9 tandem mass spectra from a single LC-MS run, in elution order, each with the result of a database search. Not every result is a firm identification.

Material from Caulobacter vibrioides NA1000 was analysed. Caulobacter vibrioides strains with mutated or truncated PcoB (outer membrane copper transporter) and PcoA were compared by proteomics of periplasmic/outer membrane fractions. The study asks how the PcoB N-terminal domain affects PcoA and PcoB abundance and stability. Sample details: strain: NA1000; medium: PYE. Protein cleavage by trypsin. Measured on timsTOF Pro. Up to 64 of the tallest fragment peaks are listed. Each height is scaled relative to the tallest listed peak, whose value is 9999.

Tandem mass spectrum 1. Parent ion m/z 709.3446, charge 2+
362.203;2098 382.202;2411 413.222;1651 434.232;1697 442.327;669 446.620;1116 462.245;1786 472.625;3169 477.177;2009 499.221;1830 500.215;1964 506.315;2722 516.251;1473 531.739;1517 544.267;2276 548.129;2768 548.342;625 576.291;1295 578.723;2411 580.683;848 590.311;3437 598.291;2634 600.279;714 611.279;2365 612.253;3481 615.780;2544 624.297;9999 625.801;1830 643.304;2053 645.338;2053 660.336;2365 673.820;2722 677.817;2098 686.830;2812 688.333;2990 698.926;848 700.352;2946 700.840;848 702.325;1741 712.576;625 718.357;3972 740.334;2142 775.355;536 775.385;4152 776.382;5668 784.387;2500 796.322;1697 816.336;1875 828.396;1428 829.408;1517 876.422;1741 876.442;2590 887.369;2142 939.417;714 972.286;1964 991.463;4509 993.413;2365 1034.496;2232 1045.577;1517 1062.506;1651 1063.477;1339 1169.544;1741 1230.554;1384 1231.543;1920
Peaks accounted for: y3+ = 462.245, y4-NH3+ = 516.251, y5+ = 590.311, y12-NH3++ = 615.780, y12++ = 624.297, b7+ = 643.304, y13++ = 673.820, p-H2O++ = 700.352, p-NH3++ = 700.840, y6+ = 718.357, y7+ = 775.385, b9+ = 828.396, y8+ = 876.442, b11-NH3+ = 939.417, y9+ = 991.463, y10+ = 1062.506, y12-NH3+ = 1230.554
Peptide call: AVGQADTGQGATWR
Confidence: 0.99
Backbone bonds with an ion: 9 of 13 | Protein: 33 kDa chaperonin (hslO, B8GYL6) | Taxon: Caulobacter vibrioides

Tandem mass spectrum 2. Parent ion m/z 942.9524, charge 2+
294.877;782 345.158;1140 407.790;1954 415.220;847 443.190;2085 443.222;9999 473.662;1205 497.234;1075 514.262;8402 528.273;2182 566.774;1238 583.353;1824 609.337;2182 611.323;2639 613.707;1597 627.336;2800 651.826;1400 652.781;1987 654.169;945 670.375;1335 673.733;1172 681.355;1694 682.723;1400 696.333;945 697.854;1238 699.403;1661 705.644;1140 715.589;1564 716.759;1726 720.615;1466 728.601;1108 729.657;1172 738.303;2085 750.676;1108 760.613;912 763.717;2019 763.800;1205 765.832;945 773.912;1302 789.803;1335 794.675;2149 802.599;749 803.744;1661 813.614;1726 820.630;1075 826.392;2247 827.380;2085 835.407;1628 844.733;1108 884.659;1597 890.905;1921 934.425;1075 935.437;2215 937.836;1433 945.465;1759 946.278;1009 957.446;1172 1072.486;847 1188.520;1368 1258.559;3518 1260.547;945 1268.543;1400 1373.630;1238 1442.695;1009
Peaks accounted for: b4+ = 443.222, b5-NH3+ = 497.234, b5+ = 514.262, b6-H2O+ = 609.337, b6+ = 627.336, b7-NH3+ = 681.355, y16-H2O++ = 826.392, y16++ = 835.407, y17-NH3++ = 890.905, p-NH3++ = 934.425, y9+ = 957.446, y10+ = 1072.486, y12+ = 1258.559, b14+ = 1373.630, y14+ = 1442.695
Peptide call: SQQVAIADDDTAASLHDK
Confidence: 0.70

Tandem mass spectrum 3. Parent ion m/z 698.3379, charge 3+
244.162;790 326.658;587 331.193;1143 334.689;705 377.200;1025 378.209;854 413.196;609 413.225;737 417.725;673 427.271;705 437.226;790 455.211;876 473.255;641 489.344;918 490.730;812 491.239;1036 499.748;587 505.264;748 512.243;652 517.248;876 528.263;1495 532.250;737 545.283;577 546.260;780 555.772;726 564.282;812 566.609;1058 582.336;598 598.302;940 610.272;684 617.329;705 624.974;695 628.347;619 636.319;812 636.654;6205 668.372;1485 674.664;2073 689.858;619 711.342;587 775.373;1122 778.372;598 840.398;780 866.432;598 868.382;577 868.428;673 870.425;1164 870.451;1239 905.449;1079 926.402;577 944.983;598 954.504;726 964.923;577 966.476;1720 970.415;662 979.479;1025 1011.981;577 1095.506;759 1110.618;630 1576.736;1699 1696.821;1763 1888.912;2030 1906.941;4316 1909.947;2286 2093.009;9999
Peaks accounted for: y2+ = 244.162, y3+ = 331.193, y6++ = 334.689, y9-NH3++ = 491.239, y9++ = 499.748, y10++ = 528.263, y18+++ = 636.319, y6+ = 668.372, y19+++ = 674.664, y15++ = 775.373, y16-NH3++ = 840.398, y8+ = 870.425, y17++ = 905.449, y18-H2O++ = 944.983, b11+ = 1095.506, y16+ = 1696.821, y18-H2O+ = 1888.912, y18+ = 1906.941, p+ = 2093.009
Peptide call: ADPLFH(+57.02)ASAAGQSDSHLSPK
Confidence: 0.65

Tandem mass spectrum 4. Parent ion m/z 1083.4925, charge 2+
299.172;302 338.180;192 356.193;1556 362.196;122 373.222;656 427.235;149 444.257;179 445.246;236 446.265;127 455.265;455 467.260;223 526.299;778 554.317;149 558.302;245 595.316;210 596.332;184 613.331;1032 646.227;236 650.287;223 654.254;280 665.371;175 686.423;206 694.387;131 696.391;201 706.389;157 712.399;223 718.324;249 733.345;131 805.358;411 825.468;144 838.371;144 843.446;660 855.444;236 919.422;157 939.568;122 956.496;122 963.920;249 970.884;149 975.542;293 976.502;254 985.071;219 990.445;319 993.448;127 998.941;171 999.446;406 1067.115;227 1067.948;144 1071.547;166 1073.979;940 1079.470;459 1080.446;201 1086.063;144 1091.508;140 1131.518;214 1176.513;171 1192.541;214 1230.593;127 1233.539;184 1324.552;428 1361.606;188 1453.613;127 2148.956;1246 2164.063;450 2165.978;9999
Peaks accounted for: b4+ = 299.172, b5-H2O+ = 338.180, b5+ = 356.193, y3+ = 373.222, y4-NH3+ = 427.235, y4+ = 444.257, b6+ = 455.265, b7+ = 526.299, y5+ = 558.302, b8-H2O+ = 595.316, b8+ = 613.331, b9-H2O+ = 694.387, b9+ = 712.399, y6+ = 718.324, y7+ = 805.358, b10+ = 843.446, y9+ = 990.445, y13+ = 1453.613
Peptide call: AVAGGVASVMMNSGQSC(+57.02)NAPTR selected as M+1
Confidence: 0.45
Alternatives: AVAGGVASVMMN(+0.98)SGQSC(+57.02)NAPTR, 0.35

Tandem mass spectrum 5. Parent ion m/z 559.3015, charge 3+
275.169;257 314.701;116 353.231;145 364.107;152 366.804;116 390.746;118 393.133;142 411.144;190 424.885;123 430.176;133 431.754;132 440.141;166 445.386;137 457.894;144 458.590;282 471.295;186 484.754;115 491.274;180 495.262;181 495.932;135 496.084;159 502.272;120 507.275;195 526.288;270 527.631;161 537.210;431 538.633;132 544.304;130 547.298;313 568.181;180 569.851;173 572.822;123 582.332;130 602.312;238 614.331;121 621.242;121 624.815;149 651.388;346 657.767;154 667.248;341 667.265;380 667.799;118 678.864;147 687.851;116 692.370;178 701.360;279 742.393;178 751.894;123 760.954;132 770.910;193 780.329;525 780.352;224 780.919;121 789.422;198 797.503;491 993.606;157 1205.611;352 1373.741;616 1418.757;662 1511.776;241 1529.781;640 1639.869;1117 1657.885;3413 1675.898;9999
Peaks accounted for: y2+ = 275.169, y7-NH3++ = 390.746, y4+ = 471.295, y10++ = 569.851, b6+ = 667.248, b13-H2O++ = 692.370, b13++ = 701.360, y13-NH3++ = 751.894, b7+ = 780.329, y7+ = 797.503, b11+ = 1205.611, b14-H2O+ = 1511.776, b14+ = 1529.781, p+ = 1675.898
Peptide call: VGEEVEIVGIRPVQK and an aluminium ion in place of three protons (+23.958 Da), position not fixed by the fragments
Confidence: 0.40

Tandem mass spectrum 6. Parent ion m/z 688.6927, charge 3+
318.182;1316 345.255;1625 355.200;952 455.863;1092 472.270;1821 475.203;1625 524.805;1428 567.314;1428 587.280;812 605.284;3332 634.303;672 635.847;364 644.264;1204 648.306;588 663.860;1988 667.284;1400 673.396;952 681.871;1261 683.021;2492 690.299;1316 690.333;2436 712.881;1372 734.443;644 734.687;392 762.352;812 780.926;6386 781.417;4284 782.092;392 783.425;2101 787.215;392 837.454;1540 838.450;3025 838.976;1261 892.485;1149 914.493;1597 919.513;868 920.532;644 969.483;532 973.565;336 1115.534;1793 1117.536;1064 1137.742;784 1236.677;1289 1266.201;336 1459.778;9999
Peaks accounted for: y3+ = 345.255, KPE internal = 355.200, y10++ = 567.314, b6-H2O+ = 587.280, b6+ = 605.284, y12++ = 681.871, p-NH3+++ = 683.021, y14++ = 780.926, y15++ = 837.454, y8+ = 919.513, y13+ = 1459.778
Peptide call: GDAFITPQTVN(+0.98)GYKPEVVK
Confidence: 0.80

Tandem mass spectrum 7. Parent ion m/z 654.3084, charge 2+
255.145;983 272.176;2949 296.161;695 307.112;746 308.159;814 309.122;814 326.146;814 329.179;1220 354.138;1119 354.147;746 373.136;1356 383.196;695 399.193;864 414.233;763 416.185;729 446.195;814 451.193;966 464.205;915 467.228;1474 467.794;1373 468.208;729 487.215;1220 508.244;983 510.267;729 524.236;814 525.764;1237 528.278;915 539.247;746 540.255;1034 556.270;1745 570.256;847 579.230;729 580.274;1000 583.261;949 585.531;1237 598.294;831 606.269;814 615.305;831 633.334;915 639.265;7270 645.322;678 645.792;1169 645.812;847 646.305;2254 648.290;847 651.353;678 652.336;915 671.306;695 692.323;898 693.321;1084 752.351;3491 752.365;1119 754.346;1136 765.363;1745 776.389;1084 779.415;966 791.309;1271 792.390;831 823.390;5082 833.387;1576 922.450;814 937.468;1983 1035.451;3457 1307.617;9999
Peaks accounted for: y2-NH3+ = 255.145, y2+ = 272.176, b4-H2O+ = 354.138, b5-H2O+ = 467.228, b5-NH3+ = 468.208, y9++ = 525.764, a6+ = 528.278, b6-NH3+ = 539.247, b6+ = 556.270, y5+ = 639.265, p-NH3++ = 645.792, b7-H2O+ = 651.353, b7-NH3+ = 652.336, y6+ = 752.351, b8-NH3+ = 791.309, y7+ = 823.390, p+ = 1307.617
Peptide call: EGANLALDIDPR with an aluminium ion in place of three protons (+23.958 Da) (unlocalised)
Confidence: 0.40

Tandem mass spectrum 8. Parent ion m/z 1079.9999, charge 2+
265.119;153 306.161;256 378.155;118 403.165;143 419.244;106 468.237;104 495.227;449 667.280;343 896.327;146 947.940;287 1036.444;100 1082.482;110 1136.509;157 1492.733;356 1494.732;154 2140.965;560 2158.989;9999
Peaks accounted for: b2+ = 265.119, y2+ = 306.161, b3-H2O+ = 378.155, y3+ = 419.244, b4+ = 495.227, b6+ = 667.280, y17++ = 947.940, b10+ = 1036.444, y13+ = 1492.733, p+ = 2158.989
Peptide call: YTMVGDPSGQVTNNFEIMR
Confidence: 0.90
Backbone bonds with an ion: 6 of 18 | Protein: Alkyl hydroperoxide reductase C (CCNA_03012, A0A0H3CDP2) | Taxon: Caulobacter vibrioides

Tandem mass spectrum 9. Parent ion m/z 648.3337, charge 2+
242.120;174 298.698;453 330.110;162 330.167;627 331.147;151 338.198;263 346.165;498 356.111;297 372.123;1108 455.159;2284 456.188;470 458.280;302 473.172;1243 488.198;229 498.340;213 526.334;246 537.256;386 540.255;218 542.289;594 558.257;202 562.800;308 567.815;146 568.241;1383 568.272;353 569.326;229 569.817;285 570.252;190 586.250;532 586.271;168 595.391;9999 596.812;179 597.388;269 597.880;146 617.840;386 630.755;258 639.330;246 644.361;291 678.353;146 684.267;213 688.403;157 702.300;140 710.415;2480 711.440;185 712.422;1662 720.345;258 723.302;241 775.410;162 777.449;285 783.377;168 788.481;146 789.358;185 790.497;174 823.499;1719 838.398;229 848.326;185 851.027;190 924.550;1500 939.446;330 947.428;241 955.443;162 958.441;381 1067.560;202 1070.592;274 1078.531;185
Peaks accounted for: EVT internal = 330.167, b3+ = 372.123, b4-H2O+ = 455.159, b4+ = 473.172, y4+ = 498.340, a5+ = 558.257, b5-H2O+ = 568.241, b5+ = 586.250, y5+ = 595.391, p-H2O++ = 639.330, y6+ = 710.415, y7+ = 823.499, y8+ = 924.550
Peptide call: C(+39.99)EVTLDPPIIR
Confidence: 0.70